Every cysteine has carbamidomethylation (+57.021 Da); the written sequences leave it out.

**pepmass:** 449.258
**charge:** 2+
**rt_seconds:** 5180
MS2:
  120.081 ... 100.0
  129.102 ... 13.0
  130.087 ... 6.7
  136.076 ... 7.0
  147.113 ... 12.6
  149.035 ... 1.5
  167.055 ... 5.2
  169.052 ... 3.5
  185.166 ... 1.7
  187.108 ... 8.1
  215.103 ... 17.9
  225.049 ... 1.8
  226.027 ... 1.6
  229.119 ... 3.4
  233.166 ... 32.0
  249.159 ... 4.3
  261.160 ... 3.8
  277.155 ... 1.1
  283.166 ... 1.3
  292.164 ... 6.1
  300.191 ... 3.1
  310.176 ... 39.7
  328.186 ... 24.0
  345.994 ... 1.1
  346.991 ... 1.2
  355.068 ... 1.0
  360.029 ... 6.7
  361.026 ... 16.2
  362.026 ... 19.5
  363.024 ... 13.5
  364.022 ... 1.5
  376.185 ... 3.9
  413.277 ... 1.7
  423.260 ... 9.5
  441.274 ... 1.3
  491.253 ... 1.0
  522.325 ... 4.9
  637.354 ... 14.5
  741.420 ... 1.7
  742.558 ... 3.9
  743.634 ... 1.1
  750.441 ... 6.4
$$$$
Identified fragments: y1 = 147.11, y2 = 310.18, y3 = 423.26, y4 = 522.33, y5 = 637.35, y6 = 750.44, b2 = 261.16, b3 = 376.19, y1-H2O = 129.10, y1-NH3 = 130.09, y2-H2O = 292.16, a2 = 233.17, internal DV-CO = 187.11, internal DV = 215.10, internal LD = 229.12, internal IY-CO = 249.16, internal IY = 277.16, internal LDV = 328.19, internal LDVI = 441.27, internal DVIY = 491.25, imm. F = 120.08, imm. Y = 136.08
Likeliest peptide: FLDVIYK [confident, 99%]
Modified residues: none | Elemental formula: C45H68N8O11 | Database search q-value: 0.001

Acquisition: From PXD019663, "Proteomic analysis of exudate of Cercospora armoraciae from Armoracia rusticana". The origin of the sample is Cercospora armoraciae. Digestion of the proteins employed trypsin. Source instrument: Orbitrap Fusion Lumos.